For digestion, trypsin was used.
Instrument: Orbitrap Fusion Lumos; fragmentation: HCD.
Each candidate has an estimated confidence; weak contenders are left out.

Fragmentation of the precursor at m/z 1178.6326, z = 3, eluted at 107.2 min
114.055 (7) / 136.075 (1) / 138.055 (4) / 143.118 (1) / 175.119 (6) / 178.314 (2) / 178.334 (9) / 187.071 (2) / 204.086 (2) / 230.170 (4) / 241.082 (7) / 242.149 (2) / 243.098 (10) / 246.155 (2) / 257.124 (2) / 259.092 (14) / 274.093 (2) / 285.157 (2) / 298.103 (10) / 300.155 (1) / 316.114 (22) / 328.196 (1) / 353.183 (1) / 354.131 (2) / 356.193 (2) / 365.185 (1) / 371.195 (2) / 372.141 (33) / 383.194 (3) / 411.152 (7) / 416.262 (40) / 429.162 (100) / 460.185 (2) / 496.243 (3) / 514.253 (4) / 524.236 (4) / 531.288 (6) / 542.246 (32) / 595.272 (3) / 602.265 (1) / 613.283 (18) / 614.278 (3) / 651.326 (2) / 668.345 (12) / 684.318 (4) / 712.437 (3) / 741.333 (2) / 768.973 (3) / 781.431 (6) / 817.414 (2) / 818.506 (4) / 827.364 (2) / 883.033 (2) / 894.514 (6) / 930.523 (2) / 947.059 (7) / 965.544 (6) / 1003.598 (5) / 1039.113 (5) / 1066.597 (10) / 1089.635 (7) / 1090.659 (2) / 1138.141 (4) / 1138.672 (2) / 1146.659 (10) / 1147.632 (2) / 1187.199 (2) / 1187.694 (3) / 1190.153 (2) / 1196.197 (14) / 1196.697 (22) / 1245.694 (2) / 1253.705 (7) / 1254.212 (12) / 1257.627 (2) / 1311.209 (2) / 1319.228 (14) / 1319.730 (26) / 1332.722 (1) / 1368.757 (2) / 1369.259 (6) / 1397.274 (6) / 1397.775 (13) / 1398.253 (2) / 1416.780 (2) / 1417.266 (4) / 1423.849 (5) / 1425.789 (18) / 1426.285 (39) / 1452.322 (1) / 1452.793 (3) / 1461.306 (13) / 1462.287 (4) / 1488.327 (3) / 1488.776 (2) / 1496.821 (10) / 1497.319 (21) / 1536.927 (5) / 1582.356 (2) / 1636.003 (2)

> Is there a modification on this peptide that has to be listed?
Yes. The peptide carries the following: acetylation on the N-terminus and a TMT 6/10/11-plex tag on K22.

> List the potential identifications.
(+42.01)-AEEGIAAGGVMDVNTALQEVLK(+229.16)TALIHDGLAR - 0.99

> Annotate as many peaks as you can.
y_1 +R = 175.119, y_2 +A = 246.155, y_4 +GL = 416.262, y_5 +D = 531.288, y_6 +H = 668.345, y_7 +I = 781.431, y_8 +L = 894.514, y_9 +A = 965.544, y_10 +T = 1066.597, y_11 +K(+229.16) = 1423.849, y_11^2 = 712.437, y_12 +L = 1536.927, y_12^2 = 768.973, y_13 +V = 1636.003, y_13^2 = 818.506, y_14^2 +E = 883.033, y_15^2 +Q = 947.059, y_16^2 +L = 1003.598, y_17^2 +A = 1039.113, y_18^2 +T = 1089.635, y_19^2 +N = 1146.659, y_20^2 +V = 1196.197, y_21^2 +D = 1253.705, y_22^2 +M = 1319.228, y_23^2 +V = 1368.757, y_24^2 +G = 1397.274, y_25^2 +G = 1425.789, y_26^2 +A = 1461.306, y_27^2 +A = 1496.821, b_1 +(+42.01)-A = 114.055, b_2 +E = 243.098, b_3 +E = 372.141, b_4 +G = 429.162, b_5 +I = 542.246, b_6 +A = 613.283, b_7 +A = 684.318, b_8 +G = 741.333, y_5-NH3 = 514.253, y_6-NH3 = 651.326, y_19-NH3^2 = 1138.141, y_20-H2O^2 = 1187.199, y_20-NH3^2 = 1187.694, y_25-H2O^2 = 1416.780, y_25-NH3^2 = 1417.266, y_26-NH3^2 = 1452.793, y_27-NH3^2 = 1488.327, b_3-H2O = 354.131, b_4-H2O = 411.152, b_5-H2O = 524.236, b_6-H2O = 595.272, internal-EG = 187.071, internal-EE-H2O = 241.082, internal-LQ = 242.149, internal-AAGG = 257.124, internal-EE = 259.092, internal-AGGV = 285.157, internal-EEG-H2O = 298.103, internal-EGI = 300.155, internal-EEG = 316.114, internal-LQE-H2O = 353.183, internal-LQE = 371.195, internal-MDVN = 460.185, whole tag = 230.170, y_20^2 iso1 = 1196.697, y_21^2 iso1 = 1254.212, y_22^2 iso1 = 1319.730, y_23^2 iso1 = 1369.259, y_24^2 iso1 = 1397.775, y_25^2 iso1 = 1426.285, y_27^2 iso1 = 1497.319

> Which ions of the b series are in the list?
b1, b2, b3, b4, b5, b6, b7 and b8.

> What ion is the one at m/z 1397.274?
You are looking at y_24^2 at m/z 1397.274, which corresponds to the last 24 residues (GVMDVNTALQEVLKTALIHDGLAR), charge 2+.

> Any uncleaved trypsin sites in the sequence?
The chain stayed uncut after K22, which makes 1.

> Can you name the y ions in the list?
y1, y2, y4, y5, y6, y7, y8, y9, y10, y11, y12, y13, y14, y15, y16, y17, y18, y19, y20, y21, y22, y23, y24, y25, y26 and y27.